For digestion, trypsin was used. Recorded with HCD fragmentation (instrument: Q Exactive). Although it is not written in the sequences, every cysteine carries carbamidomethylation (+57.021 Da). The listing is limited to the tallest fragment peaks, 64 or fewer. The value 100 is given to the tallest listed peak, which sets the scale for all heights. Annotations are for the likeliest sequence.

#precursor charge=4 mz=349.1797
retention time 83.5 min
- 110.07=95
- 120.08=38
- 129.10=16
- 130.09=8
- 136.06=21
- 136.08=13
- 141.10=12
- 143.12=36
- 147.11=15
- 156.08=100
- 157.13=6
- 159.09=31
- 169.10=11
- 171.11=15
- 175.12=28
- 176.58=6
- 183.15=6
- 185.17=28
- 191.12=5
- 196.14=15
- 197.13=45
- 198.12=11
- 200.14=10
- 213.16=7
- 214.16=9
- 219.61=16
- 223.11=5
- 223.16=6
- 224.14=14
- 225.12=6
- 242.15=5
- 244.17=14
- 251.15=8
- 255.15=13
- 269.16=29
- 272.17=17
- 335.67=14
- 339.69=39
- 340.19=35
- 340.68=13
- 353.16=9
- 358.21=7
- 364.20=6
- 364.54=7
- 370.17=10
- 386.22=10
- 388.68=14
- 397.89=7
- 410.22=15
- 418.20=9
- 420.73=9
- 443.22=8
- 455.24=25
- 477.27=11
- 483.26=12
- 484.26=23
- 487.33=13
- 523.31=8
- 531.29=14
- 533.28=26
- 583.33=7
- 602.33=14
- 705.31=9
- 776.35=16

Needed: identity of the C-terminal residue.
R, arginine.

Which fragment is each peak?
175.12 y1 +R | 272.17 y2 +P | 386.22 y3 +N | 533.28 y4 +F | 335.67 y5(2+) +H | 420.73 y7(2+) +GL | 477.27 y8(2+) +L | 364.20 y9(3+) +H | 397.89 y10(3+) +T | 255.15 y2-NH3 | 455.24 internal GLHF | 110.07 immonium H | 120.08 immonium F | 364.54 y9(3+) isotope

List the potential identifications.
DSTHLGLHFNPR, high